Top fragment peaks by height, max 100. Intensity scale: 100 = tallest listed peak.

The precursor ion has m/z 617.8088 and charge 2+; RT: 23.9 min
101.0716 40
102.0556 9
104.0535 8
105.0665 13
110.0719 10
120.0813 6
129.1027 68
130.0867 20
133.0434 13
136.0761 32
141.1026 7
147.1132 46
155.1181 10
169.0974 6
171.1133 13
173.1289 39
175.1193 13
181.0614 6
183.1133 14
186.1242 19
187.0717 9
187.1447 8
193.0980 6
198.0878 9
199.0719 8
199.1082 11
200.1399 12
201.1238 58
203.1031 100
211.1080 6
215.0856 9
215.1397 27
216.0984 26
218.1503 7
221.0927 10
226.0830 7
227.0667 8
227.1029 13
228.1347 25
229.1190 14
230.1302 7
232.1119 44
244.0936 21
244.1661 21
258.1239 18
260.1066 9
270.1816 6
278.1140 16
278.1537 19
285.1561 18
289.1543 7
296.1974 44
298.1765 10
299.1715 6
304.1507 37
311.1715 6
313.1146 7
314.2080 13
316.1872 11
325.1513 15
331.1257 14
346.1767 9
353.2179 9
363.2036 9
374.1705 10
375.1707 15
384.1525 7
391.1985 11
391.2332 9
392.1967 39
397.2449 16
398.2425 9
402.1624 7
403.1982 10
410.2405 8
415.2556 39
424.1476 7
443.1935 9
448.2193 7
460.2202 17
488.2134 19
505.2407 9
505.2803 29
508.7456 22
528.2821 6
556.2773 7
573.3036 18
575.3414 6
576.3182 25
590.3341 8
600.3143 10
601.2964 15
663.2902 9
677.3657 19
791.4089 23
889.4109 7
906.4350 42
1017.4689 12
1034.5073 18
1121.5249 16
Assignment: LSQDNTALNMK
Match confidence: 0.99
Other contenders: none in contention
Modifications: none | Precursor mass error: +0.6 ppm | Explained intensity: 36% | Cleavages seen: 10 of 10 | From protein: Major antigen-like (LOC116302482, A0A6P8ILJ0) | Measured neutral mass: 1233.603 Da
Marked peaks: 147.1132 y_1, 278.1537 y_2, 392.1967 y_3, 505.2803 y_4, 576.3182 y_5, 677.3657 y_6, 791.4089 y_7, 906.4350 y_8, 1121.5249 y_10, 201.1238 b_2, 129.1027 y_1-H2O, 130.0867 y_1-NH3, 375.1707 y_3-NH3, 889.4109 y_8-NH3, 1017.4689 y_9-NH3, 508.7456 y_9-H2O 2+, 183.1133 b_2-H2O, 311.1715 b_3-H2O, 173.1289 a_2, 299.1715 int(ALN), 313.1146 int(SQD-H2O), 331.1257 int(SQD), 402.1624 int(DNTA), 101.0716 imm. Q, 104.0535 imm. M

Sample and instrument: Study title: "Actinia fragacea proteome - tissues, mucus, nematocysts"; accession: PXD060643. The sample comes from Actinia fragacea. Recorded for this sample: extract: SDT buffer protein extract, trypsin digest. Proteins were proteolysed with trypsin. MS/MS on Q Exactive HF, fragmentation by HCD.